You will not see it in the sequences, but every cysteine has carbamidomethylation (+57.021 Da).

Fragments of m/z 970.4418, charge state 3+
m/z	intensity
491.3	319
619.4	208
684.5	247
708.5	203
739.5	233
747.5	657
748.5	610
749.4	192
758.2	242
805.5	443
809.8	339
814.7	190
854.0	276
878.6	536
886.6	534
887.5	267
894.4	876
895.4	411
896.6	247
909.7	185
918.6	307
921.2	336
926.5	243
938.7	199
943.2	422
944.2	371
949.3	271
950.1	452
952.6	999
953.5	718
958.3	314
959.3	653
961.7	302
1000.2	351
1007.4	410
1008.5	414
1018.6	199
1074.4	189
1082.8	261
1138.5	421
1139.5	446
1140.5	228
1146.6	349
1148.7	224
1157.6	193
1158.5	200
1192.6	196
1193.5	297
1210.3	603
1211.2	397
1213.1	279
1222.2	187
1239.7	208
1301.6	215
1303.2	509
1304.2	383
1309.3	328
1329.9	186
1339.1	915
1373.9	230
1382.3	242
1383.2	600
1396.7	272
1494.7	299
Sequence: YEYNGPRDETGIVNYMIM(+15.99)QQGEASK (98%)
Chemical formula: C124H189N33O44S2 | Precursor error: +1.0 ppm | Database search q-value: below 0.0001
Marked peaks:
491.3	319	y(5)
619.4	208	y(6)
684.5	247	unassigned
708.5	203	y(12)++
739.5	233	unassigned
747.5	657	y(7)
748.5	610	unassigned
749.4	192	unassigned
758.2	242	y(13)++
805.5	443	unassigned
809.8	339	unassigned
814.7	190	y(14)++
854.0	276	unassigned
878.6	536	unassigned
886.6	534	b(15)++
887.5	267	unassigned
894.4	876	y(8)
895.4	411	y(8) M+1
896.6	247	unassigned
909.7	185	unassigned
918.6	307	unassigned
921.2	336	unassigned
926.5	243	unassigned
938.7	199	unassigned
943.2	422	unassigned
944.2	371	unassigned
949.3	271	unassigned
950.1	452	unassigned
952.6	999	unassigned
953.5	718	unassigned
958.3	314	y(17)++
959.3	653	unassigned
961.7	302	unassigned
1000.2	351	unassigned
1007.4	410	y(9)
1008.5	414	b(17)++
1018.6	199	unassigned
1074.4	189	unassigned
1082.8	261	unassigned
1138.5	421	y(10)
1139.5	446	unassigned
1140.5	228	unassigned
1146.6	349	unassigned
1148.7	224	unassigned
1157.6	193	unassigned
1158.5	200	unassigned
1192.6	196	unassigned
1193.5	297	unassigned
1210.3	603	b(20)++
1211.2	397	unassigned
1213.1	279	unassigned
1222.2	187	unassigned
1239.7	208	unassigned
1301.6	215	y(11)
1303.2	509	b(22)++
1304.2	383	unassigned
1309.3	328	y(23)++
1329.9	186	unassigned
1339.1	915	unassigned
1373.9	230	y(24)++
1382.3	242	b(24)++
1383.2	600	unassigned
1396.7	272	unassigned
1494.7	299	b(13)

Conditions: This one is from Magallana gigas. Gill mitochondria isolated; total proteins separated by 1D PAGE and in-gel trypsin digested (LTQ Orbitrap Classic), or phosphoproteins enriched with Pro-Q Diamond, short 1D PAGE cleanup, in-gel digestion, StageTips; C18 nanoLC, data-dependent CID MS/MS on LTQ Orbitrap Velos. Conditions of this sample: material: gill mitochondria; extract: phosphoprotein-enriched mitochondrial proteins. The proteins had been digested by trypsin. MS2 resolution: low (0.5 m/z tolerance).